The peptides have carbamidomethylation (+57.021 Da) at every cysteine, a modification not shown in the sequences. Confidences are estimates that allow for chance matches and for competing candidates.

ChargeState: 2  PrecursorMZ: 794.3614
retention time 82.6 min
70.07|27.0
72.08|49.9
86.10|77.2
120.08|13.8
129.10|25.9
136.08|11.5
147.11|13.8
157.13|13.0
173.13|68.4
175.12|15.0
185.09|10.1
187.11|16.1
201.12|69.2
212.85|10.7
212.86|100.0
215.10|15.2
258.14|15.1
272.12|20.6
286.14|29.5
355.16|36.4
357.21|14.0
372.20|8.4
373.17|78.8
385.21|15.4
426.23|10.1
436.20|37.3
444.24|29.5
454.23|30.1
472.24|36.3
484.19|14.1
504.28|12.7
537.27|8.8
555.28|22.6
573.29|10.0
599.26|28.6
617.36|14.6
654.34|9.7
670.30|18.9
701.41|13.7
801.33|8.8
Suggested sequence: SLGDVTVDMAYGGM(+15.99)R
Estimated confidence: very strong
Molecular formula: C65H106N18O24S2 | Share of listed intensity explained: 72% | Bond coverage: 10 of 14 | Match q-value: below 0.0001 | Neutral mass: 1586.708 Da | Order taken from the database: S1-L2, V7-D8, G12-M14
Marked peaks: 373.17 [b4], 86.10 [immonium L/I], 201.12 [b2], 173.13 [a2], 72.08 [immonium V], 436.20 [y4], 355.16 [b4-H2O], 472.24 [b5], 454.23 [b5-H2O], 444.24 [a5], 286.14 [internal-LGD], 599.26 [y5], 555.28 [b6-H2O], 272.12 [internal-GDV], 670.30 [y6], 187.11 [internal-DV-CO], 385.21 [internal-LGDV], 215.10 [internal-DV], 258.14 [b3], 175.12 [y1], 136.08 [immonium Y], 573.29 [b6], 654.34 [b7-H2O], 801.33 [y7], 372.20 [y4-CH4SO]

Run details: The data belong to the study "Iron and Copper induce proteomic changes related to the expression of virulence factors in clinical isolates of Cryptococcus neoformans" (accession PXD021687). The sample derives from Cryptococcus neoformans VNI. Sample details: strain: clinical isolate 2807 (VNI); material: cytoplasmic protein extract of yeast cells; medium: minimal medium. enzyme=trypsin. Mass spectrometer: Q Exactive HF.